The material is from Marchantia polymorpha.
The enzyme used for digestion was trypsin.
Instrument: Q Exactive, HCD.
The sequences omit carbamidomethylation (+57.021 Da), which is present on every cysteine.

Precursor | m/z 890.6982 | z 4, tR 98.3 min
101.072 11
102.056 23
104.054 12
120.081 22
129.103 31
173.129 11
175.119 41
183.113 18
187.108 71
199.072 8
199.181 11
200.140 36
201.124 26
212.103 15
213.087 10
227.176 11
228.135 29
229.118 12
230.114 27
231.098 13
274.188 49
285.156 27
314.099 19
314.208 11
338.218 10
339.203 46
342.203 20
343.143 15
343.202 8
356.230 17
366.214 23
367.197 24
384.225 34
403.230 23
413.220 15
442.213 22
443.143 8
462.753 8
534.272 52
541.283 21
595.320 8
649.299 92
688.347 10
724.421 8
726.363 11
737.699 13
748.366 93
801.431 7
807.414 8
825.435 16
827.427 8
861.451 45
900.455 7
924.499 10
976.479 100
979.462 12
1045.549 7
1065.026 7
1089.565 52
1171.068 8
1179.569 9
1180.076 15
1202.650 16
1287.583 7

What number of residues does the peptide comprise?
31 amino acid residues.

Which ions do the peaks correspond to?
101.07 = a1, 102.06 = immonium E, 104.05 = immonium M, 120.08 = immonium F, 175.12 = y1, 199.18 = internal LL-CO, 200.14 = a2, 201.12 = internal LD-CO, 212.10 = internal PN, 213.09 = internal TE-H2O, 227.18 = internal LL, 228.14 = b2, 229.12 = internal LD, 231.10 = internal TE, 274.19 = y2, 285.16 = b3, 342.20 = internal LLD, 343.14 = internal PNM, 356.23 = a4, 366.21 = b4-H2O, 367.20 = b4-NH3, 384.23 = b4, 403.23 = y3, 442.21 = internal VPNM, 534.27 = y4, 541.28 = internal PNMVV, 595.32 = b6, 649.30 = y5, 688.35 = internal PNMVVF, 726.36 = b7, 748.37 = y6, 807.41 = b8-H2O, 825.44 = b8, 827.43 = b15-NH3++, 861.45 = y7, 924.50 = b9, 976.48 = y8, 1089.57 = y9, 1179.57 = b21++, 1180.08 = b21++ isotope, 1202.65 = y10

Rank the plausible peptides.
QVGVPNMVVFLNKEDQVDDTELLDLVDMEVR 99%

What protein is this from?
Elongation factor Tu (AXG93_1052s1180, A0A176VVX8), residues 237 to 267 (other genes whose proteins hold it: 1).